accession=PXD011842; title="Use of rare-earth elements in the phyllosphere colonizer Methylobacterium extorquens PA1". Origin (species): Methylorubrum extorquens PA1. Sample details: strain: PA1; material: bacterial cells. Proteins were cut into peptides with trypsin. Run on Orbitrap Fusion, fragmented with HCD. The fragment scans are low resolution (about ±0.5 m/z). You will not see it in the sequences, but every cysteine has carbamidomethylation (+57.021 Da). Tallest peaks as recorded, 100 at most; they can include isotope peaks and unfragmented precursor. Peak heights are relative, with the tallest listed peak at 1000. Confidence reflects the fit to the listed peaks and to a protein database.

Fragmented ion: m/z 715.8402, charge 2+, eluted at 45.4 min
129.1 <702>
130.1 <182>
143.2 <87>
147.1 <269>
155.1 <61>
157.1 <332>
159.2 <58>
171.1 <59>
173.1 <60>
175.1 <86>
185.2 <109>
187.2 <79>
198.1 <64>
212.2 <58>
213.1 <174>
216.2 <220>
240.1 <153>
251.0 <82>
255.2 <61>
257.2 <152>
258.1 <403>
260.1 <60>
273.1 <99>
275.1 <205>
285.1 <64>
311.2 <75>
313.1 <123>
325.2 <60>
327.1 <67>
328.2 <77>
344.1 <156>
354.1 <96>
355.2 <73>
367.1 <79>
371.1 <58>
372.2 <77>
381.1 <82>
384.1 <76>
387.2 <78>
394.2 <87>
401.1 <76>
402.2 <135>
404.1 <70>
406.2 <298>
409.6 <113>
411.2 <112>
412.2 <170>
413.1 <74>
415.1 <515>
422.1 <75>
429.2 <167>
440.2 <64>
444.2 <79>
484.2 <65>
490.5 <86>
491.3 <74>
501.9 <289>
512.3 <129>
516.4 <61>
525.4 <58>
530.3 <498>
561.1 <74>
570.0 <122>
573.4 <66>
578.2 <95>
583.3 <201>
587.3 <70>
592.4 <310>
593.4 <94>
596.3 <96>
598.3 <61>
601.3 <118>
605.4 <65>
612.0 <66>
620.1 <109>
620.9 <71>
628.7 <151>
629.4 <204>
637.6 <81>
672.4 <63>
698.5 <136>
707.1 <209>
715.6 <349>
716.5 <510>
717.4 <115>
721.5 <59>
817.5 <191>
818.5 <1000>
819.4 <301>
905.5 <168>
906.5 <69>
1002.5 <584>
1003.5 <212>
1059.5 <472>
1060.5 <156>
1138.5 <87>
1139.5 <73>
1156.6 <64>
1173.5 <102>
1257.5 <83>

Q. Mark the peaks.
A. 147.1 (y1), 275.1 (y2), 406.2 (y3), 592.4 (y4), 721.5 (y5), 818.5 (y6), 905.5 (y7), 1002.5 (y8), 501.9 (y8^2+), 1059.5 (y9), 530.3 (y9^2+), 1173.5 (y10), 587.3 (y10^2+), 157.1 (b2), 258.1 (b3), 372.2 (b4), 429.2 (b5), 257.2 (y2-H2O), 1257.5 (y11-NH3), 240.1 (b3-H2O), 354.1 (b4-H2O), 411.2 (b5-H2O), 412.2 (b5-NH3), 596.3 (b7-NH3), 1138.5 (b11-H2O), 129.1 (a2), 707.1 (precursor-H2O^2+), 159.2 (imm W), 593.4 (y4 M+1), 819.4 (y6 M+1), 906.5 (y7 M+1), 1003.5 (y8 M+1), 1060.5 (y9 M+1)

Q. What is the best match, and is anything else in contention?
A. GVTNGPSPEWMQK - confident

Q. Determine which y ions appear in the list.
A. y1, y2, y3, y4, y5, y6, y7, y8, y9 and y10.

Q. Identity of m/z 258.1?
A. The ion observed at m/z 258.1 is b3. It represents the first 3 residues (GVT), charge 1+.

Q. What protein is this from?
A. Phenylalanine--tRNA ligase beta subunit (pheT, A0AAX3WMI9), residues 228 to 240 (other genes whose proteins hold it: 1).

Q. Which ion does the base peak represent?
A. m/z 818.5: y6, the last 6 residues (PEWMQK), charge 1+.